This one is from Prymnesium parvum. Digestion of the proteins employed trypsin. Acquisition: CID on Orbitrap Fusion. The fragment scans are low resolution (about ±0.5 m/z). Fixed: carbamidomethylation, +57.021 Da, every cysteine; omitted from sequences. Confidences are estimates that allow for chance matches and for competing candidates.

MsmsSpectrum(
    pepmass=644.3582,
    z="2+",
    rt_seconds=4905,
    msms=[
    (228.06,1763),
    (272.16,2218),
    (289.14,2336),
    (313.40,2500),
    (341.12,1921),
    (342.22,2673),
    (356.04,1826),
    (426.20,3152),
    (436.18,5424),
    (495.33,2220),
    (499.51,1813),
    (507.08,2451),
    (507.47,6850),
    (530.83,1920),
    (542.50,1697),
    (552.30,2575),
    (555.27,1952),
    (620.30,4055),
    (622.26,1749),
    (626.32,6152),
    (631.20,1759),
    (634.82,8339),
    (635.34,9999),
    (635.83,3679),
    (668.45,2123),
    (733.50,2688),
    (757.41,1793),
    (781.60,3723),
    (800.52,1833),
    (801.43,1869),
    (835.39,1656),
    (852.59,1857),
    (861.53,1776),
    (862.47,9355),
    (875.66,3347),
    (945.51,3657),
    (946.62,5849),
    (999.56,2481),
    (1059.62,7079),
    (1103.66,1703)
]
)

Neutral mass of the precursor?
1286.702 Da [(m/z − 1.00728) × 2].

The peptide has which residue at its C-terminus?
Arginine, written R.

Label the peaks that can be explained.
272.16 y2-NH3 | 289.14 y2 | 436.18 y3 | 495.33 y8^2+ | 507.47 y4 | 552.30 y9^2+ | 555.27 b5 | 620.30 y5 | 635.34 precursor-H2O^2+ | 668.45 b6 | 733.50 y6 | 781.60 b7 | 835.39 b8-NH3 | 852.59 b8 | 861.53 y7 | 999.56 b9 | 1103.66 y9

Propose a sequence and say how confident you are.
ALNQQLLAFNR
Certainty: confident

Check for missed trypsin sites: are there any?
Zero missed sites.